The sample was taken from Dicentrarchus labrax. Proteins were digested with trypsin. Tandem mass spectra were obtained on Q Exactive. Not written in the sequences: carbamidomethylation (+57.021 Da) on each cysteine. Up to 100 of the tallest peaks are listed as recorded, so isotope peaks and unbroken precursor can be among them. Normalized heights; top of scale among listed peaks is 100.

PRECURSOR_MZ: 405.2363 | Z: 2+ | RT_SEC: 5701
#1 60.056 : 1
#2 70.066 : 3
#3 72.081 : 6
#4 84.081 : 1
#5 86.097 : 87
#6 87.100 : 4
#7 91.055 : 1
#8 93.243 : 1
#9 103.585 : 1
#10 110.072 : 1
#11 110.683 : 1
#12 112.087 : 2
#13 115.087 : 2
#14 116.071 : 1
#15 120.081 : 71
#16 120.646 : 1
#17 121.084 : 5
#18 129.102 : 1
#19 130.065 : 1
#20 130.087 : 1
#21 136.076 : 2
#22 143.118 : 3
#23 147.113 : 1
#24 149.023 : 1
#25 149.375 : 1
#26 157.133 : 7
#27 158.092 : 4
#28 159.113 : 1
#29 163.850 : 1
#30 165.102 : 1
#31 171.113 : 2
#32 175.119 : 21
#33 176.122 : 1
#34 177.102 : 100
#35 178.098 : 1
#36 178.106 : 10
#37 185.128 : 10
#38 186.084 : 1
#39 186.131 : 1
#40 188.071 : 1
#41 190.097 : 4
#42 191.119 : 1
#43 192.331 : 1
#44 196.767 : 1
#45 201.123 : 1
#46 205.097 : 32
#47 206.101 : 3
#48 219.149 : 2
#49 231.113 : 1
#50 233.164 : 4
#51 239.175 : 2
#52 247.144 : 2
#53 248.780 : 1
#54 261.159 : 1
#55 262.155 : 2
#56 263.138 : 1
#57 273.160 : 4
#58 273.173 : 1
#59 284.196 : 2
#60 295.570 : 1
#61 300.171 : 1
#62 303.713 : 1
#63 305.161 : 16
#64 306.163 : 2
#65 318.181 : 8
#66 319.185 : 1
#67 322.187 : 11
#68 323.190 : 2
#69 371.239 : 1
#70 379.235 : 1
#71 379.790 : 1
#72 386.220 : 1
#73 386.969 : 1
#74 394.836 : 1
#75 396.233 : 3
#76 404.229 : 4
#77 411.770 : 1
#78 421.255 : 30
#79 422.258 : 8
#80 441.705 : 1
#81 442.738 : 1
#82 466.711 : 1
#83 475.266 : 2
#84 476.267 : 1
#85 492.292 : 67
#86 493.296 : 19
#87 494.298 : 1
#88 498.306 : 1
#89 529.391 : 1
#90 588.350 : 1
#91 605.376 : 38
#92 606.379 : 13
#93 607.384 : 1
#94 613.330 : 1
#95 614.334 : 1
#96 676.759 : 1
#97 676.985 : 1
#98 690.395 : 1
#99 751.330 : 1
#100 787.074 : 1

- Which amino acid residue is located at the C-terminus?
  Arginine (R)

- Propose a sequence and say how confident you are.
  #1 GFLAVFR (0.99)

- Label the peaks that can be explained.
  [(72.081, "immonium V"), (86.097, "immonium L/I"), (87.100, "immonium L/I isotope"), (112.087, "immonium R-NH3"), (120.081, "immonium F"), (121.084, "immonium F isotope"), (143.118, "int(AV-CO)"), (157.133, "int(LA-CO)"), (158.092, "y1-NH3"), (171.113, "int(AV)"), (175.119, "y1"), (176.122, "y1 isotope"), (177.102, "a2"), (178.106, "a2 isotope"), (185.128, "int(LA)"), (186.131, "int(LA) isotope"), (205.097, "b2"), (206.101, "b2 isotope"), (219.149, "int(VF-CO)"), (233.164, "int(FL-CO)"), (247.144, "int(VF)"), (261.159, "int(FL)"), (284.196, "int(LAV)"), (300.171, "b3-H2O"), (305.161, "y2-NH3"), (306.163, "y2-NH3 isotope"), (318.181, "b3"), (319.185, "b3 isotope"), (322.187, "y2"), (323.190, "y2 isotope"), (396.233, "p-H2O²⁺"), (421.255, "y3"), (422.258, "y3 isotope"), (475.266, "y4-NH3"), (476.267, "y4-NH3 isotope"), (492.292, "y4"), (493.296, "y4 isotope"), (494.298, "y4 2nd isotope"), (588.350, "y5-NH3"), (605.376, "y5"), (606.379, "y5 isotope"), (607.384, "y5 2nd isotope")]

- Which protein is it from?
  NIF3-like protein 1 (nif3l1, A0A8C4DXX1), residues 401 to 407.

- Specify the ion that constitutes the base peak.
  m/z 177.102 = a2; the first 2 residues (GF), charge 1+, minus CO.

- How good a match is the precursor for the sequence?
  Theory gives m/z 405.2371; the error is then -1.9 ppm.

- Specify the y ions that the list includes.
  y1, y2, y3, y4 and y5.